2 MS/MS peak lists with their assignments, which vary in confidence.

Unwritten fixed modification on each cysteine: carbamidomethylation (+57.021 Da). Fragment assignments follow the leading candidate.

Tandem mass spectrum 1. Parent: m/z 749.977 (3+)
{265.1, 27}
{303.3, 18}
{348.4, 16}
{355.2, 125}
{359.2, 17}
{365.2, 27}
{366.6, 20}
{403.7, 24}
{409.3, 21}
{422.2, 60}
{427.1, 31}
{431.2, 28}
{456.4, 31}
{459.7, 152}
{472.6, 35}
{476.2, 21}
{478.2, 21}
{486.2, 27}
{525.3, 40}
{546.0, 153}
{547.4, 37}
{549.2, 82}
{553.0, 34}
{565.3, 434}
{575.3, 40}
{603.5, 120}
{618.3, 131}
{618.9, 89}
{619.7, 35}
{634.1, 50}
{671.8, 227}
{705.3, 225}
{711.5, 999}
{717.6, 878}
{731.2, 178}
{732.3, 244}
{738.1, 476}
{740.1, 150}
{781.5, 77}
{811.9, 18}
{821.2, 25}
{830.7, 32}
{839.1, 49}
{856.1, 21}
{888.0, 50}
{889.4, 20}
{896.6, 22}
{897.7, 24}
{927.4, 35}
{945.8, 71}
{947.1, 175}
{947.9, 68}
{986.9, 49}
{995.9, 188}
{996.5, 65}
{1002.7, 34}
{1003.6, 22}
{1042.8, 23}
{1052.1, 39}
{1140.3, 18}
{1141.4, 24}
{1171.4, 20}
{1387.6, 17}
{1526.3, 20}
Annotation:
732.3 y7
431.2 y8^2 +E
546.0 y10^2 +ND
603.5 y11^2 +D
830.7 y15^2
888.0 y16^2 +D
995.9 y18^2 +TD
359.2 b3 +EKT
1387.6 b12
549.2 b14^3 +EK
731.2 y14-H3PO4^2
781.5 y15-H3PO4^2
896.6 y17-H3PO4^2
947.1 y18-H3PO4^2
986.9 y18-H2O^2
1141.4 b10-NH3
1002.7 b19-H3PO4^2
717.6 parent-H3PO4^3
Candidate sequences:
  EKTDDTS[Phospho]GEDNDEKEAVASK - 50%
  EKTDDT[Phospho]SGEDNDEKEAVASK - 45%

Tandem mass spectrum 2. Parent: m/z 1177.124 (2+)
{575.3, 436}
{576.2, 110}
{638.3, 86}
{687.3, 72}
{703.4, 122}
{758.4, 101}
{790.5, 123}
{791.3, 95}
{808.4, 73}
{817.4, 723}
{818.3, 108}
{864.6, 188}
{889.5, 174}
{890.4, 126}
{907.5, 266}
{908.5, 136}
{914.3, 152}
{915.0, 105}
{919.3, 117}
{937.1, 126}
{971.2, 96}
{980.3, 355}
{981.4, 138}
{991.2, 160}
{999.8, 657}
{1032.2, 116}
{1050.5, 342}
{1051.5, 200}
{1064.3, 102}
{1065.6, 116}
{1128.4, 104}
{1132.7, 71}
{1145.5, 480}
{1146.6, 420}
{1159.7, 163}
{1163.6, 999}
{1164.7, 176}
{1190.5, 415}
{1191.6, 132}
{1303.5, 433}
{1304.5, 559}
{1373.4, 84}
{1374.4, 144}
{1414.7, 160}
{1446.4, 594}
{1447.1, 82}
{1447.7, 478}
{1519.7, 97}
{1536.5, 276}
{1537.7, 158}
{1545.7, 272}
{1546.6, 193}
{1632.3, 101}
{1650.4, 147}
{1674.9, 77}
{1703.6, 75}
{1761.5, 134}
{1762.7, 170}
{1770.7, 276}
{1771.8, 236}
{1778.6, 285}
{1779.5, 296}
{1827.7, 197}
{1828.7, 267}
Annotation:
575.3 y5
703.4 y6 +Q
817.4 y7 +N
980.3 y8 +Y
1190.5 y10 +PL
1303.5 y11 +L
1446.4 y12 +E[Methyl]
1545.7 y13 +V
1770.7 y15 +PQ
1827.7 y16 +G
971.2 y17^2 +L
999.8 y18^2 +G
808.4 b8
907.5 b9 +V
1050.5 b10 +E[Methyl]
1163.6 b11 +L
687.3 b13^2 +PL
790.5 b8-H2O
889.5 b9-H2O
1145.5 b11-H2O
1519.7 b14-NH3
576.2 y5 M+1
818.3 y7 M+1
908.5 b9 M+1
981.4 y8 M+1
1051.5 b10 M+1
1146.6 b11-H2O M+1
1164.7 b11 M+1
1191.6 y10 M+1
1546.6 y13 M+1
1771.8 y15 M+1
1828.7 y16 M+1
Candidate sequences:
  ILEGLGPQVE[Methyl]LPLYNQPSDTR - 90%

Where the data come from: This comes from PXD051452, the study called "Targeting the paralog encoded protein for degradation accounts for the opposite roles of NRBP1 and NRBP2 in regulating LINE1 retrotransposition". In terms of species, the sample is from Homo sapiens. Proteolysis was carried out with trypsin. Fragment masses are of low resolution, good to about 0.5 m/z.